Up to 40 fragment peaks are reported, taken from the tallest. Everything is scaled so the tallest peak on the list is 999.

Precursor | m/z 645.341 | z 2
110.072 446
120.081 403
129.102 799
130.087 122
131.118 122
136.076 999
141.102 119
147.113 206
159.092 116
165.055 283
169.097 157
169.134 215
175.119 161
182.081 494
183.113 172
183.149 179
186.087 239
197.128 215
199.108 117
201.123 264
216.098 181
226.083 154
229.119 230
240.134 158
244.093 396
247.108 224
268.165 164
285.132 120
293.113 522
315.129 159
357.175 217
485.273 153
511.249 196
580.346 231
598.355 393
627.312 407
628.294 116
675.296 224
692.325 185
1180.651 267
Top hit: LDQKLPVANEY
Probability correct: 0.99
PTMs: none | Monoisotopic mass: 1288.6663 Da | Share of listed intensity explained: 42% | Cleavages seen: 5 of 10 | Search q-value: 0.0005 | From protein: Nucleotidyltransferase MB21D2 (Mb21d2, Q8C525) | Taxon: Mus musculus | Precursor neutral mass: 1288.667 Da
Peak assignments:
* 182.081 = y1
* 692.325 = y6
* 229.119 = b2
* 357.175 = b3
* 485.273 = b4
* 598.355 = b5
* 293.113 = y2-18
* 675.296 = y6-17
* 580.346 = b5-18
* 201.123 = a2
* 268.165 = int(PVA)
* 315.129 = int(ANE)
* 511.249 = int(PVANE)
* 136.076 = Imm-Y

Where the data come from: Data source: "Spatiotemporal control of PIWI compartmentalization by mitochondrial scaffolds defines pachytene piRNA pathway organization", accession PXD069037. The sample under study is from Mus musculus. Experimental condition: material: testis; genotype: wild type; time: adult; extract: immunoprecipitate. The protease here was trypsin. Acquired on Q Exactive. Processing: isotope clusters collapsed and converted to charge 1; other peaks left as measured.